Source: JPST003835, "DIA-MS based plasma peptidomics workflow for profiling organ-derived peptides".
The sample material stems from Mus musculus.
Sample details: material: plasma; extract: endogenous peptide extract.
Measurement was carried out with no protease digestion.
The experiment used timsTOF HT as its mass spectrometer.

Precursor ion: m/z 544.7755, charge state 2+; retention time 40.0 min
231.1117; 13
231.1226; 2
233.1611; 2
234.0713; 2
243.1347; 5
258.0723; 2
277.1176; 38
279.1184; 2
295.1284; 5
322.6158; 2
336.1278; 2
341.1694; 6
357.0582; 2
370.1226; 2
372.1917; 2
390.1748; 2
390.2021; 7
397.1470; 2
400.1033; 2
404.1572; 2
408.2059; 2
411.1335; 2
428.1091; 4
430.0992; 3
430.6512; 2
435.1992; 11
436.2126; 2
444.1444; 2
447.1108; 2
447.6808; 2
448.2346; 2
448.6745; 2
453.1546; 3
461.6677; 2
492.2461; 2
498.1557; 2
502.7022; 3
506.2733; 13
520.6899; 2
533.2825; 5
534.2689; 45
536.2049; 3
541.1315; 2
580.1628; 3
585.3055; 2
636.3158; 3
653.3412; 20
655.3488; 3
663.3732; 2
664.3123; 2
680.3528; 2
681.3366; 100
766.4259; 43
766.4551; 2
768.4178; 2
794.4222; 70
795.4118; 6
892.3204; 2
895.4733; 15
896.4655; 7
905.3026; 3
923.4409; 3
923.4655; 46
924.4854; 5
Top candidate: RDYVFIEF (very strong)
Protein match: Prostaglandin E synthase 3 (Ptges3, Q9R0Q7)
Protein's organism: Mus musculus
Residues the ladder does not order: R1-Y3
Labelled peaks: internal IE = 243.1347, y2-H2O = 277.1176, y2 = 295.1284, b5^2 = 341.1694, y3-H2O = 390.2021, b3 = 435.1992, a4 = 506.2733, b4 = 534.2689, a5 = 653.3412, b5-NH3 = 664.3123, b5 = 681.3366, a6 = 766.4259, b6 = 794.4222, a7 = 895.4733, b7 = 923.4655